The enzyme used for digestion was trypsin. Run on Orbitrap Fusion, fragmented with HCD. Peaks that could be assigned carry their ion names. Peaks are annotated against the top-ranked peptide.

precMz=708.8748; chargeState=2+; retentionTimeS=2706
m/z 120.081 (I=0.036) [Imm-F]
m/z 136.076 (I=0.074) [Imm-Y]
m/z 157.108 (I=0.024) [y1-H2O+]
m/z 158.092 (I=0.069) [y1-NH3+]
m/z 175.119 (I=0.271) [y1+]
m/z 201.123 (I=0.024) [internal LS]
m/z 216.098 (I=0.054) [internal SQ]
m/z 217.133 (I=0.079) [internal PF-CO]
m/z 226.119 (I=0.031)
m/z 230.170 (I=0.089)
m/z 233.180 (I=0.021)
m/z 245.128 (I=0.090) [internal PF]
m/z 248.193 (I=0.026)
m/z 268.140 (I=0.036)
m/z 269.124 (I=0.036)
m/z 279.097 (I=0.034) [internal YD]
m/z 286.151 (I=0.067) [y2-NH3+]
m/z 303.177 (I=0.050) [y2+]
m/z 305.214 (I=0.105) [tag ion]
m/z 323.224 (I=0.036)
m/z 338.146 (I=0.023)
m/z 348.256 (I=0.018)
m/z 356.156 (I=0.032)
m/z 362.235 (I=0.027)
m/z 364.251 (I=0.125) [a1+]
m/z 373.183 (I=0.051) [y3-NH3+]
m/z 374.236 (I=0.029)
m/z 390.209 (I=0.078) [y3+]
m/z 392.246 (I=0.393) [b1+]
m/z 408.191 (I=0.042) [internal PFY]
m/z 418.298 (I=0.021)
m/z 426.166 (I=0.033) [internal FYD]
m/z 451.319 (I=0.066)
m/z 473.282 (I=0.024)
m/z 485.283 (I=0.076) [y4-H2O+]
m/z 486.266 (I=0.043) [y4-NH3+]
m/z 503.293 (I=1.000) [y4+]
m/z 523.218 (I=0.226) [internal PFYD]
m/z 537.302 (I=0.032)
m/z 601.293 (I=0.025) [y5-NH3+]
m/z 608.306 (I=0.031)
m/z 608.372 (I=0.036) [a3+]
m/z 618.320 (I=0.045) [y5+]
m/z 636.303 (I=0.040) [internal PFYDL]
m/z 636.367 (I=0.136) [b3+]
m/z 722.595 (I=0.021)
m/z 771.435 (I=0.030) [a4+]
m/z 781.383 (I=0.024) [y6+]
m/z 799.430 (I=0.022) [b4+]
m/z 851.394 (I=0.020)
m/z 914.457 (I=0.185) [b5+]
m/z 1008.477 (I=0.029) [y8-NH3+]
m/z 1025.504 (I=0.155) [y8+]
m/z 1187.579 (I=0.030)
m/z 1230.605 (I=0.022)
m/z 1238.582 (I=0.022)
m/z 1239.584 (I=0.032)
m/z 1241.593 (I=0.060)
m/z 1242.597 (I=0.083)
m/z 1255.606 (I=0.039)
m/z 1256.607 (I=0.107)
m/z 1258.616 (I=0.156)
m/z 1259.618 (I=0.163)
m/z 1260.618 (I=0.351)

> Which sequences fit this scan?
[TMTpro]-SPFYDLSQR - 0.99

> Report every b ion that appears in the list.
b1, b3, b4 and b5.

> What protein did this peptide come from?
G protein-activated inward rectifier potassium channel 1 (Kcnj3, P63251), residues 278 to 286; it is shared, with other genes numbering 1.